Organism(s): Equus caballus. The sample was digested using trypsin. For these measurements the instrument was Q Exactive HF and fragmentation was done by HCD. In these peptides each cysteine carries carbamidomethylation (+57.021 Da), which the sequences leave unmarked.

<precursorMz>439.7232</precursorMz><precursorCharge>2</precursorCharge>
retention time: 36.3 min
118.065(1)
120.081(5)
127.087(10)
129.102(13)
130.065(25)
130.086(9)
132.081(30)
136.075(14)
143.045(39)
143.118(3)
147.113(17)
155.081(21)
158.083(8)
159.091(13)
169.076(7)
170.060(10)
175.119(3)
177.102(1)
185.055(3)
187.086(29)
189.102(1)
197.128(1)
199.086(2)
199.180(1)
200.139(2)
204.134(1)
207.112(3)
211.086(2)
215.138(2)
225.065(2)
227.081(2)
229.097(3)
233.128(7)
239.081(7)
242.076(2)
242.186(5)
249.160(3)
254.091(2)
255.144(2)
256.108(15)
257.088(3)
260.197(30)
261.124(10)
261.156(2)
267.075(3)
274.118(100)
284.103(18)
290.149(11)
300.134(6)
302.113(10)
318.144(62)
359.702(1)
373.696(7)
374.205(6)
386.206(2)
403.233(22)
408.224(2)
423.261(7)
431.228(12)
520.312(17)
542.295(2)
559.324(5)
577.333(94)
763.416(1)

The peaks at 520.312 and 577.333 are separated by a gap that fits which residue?
The gap equals 57.021 and corresponds to glycine (G), which has a residue mass of 57.021.

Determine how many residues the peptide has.
Peptide length = 7 residues.

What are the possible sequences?
DWGPYLK (secure)

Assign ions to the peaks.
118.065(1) [unassigned]
120.081(5) [unassigned]
127.087(10) [int GP-CO]
129.102(13) [y1-H2O]
130.065(25) [unassigned]
130.086(9) [y1-NH3]
132.081(30) [unassigned]
136.075(14) [immonium Y]
143.045(39) [unassigned]
143.118(3) [unassigned]
147.113(17) [y1]
155.081(21) [int GP]
158.083(8) [unassigned]
159.091(13) [immonium W]
169.076(7) [unassigned]
170.060(10) [unassigned]
175.119(3) [unassigned]
177.102(1) [unassigned]
185.055(3) [unassigned]
187.086(29) [unassigned]
189.102(1) [unassigned]
197.128(1) [unassigned]
199.086(2) [unassigned]
199.180(1) [unassigned]
200.139(2) [unassigned]
204.134(1) [unassigned]
207.112(3) [unassigned]
211.086(2) [unassigned]
215.138(2) [unassigned]
225.065(2) [unassigned]
227.081(2) [unassigned]
229.097(3) [unassigned]
233.128(7) [int PY-CO]
239.081(7) [unassigned]
242.076(2) [unassigned]
242.186(5) [y2-H2O]
249.160(3) [unassigned]
254.091(2) [unassigned]
255.144(2) [unassigned]
256.108(15) [unassigned]
257.088(3) [unassigned]
260.197(30) [y2]
261.124(10) [int PY]
261.156(2) [unassigned]
267.075(3) [unassigned]
274.118(100) [a2]
284.103(18) [b2-H2O]
290.149(11) [unassigned]
300.134(6) [unassigned]
302.113(10) [b2]
318.144(62) [int GPY]
359.702(1) [unassigned]
373.696(7) [y6-NH3 2+]
374.205(6) [int PYL]
386.206(2) [unassigned]
403.233(22) [unassigned]
408.224(2) [unassigned]
423.261(7) [y3]
431.228(12) [int GPYL]
520.312(17) [y4]
542.295(2) [unassigned]
559.324(5) [unassigned]
577.333(94) [y5]
763.416(1) [y6]

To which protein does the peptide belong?
Keratin 18 (KRT18, A0A9L0QY80), residues 133 to 139; the same sequence is also encoded elsewhere (other genes: 1).

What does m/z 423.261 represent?
Peak at m/z 423.261, assigned y3: the last 3 residues (YLK), charge 1+.